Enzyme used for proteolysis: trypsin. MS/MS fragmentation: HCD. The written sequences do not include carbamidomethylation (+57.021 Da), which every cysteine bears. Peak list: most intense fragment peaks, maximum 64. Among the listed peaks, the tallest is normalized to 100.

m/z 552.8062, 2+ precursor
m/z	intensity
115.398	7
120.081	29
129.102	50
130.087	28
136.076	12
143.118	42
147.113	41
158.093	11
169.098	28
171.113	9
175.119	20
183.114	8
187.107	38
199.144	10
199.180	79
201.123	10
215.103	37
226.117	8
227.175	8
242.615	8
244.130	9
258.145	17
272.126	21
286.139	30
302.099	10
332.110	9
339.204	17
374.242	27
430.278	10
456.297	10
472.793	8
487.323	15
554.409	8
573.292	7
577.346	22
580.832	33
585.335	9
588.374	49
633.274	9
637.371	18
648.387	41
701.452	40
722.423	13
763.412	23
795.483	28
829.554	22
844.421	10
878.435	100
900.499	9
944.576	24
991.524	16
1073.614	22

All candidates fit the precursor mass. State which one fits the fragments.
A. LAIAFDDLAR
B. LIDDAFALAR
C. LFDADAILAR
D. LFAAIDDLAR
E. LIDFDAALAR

B, which is LIDDAFALAR. Count the b and y ions that match: 2 for A, 8 for B, 2 for C, 2 for D and 6 for E.

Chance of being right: 99%
Ions assigned:
immonium F: 120.081
y1-NH3: 158.093
y1: 175.119
a2: 199.180
b2: 227.175
internal DDA: 302.099
y4: 430.278
y5: 577.346
y6: 648.387
y7: 763.412
y8: 878.435
y9: 991.524